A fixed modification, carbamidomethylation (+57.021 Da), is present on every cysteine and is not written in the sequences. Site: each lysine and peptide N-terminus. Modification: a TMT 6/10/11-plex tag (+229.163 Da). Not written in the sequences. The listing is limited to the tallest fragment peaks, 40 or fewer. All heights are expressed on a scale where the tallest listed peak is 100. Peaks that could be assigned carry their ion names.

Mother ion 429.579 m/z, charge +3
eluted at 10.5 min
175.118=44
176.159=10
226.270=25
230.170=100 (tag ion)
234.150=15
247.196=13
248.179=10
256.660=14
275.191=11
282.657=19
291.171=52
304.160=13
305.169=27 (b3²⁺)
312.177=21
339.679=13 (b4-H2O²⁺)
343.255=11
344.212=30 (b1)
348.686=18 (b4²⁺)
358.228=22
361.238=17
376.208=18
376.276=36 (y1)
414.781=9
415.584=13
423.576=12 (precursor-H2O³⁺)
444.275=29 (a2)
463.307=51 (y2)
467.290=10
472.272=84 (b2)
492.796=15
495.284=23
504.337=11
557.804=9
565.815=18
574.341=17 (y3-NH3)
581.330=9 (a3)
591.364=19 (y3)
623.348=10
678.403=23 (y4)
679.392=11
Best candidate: NQHSQSK
Match confidence: 99%
PTMs: only the fixed ones | Monoisotopic mass: 1285.7144 Da | Backbone bonds with an ion: 6 of 6 | Order taken from the database: none

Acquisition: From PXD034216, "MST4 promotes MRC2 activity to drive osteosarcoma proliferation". The sample originates from Homo sapiens. Recorded for this sample: strain: SaOS-2; material: osteosarcoma cells; tmt mix: MST4 overexpression and empty vector control, three replicates each. Proteolysis was carried out with trypsin. Which instrument and fragmentation? Orbitrap Fusion and HCD.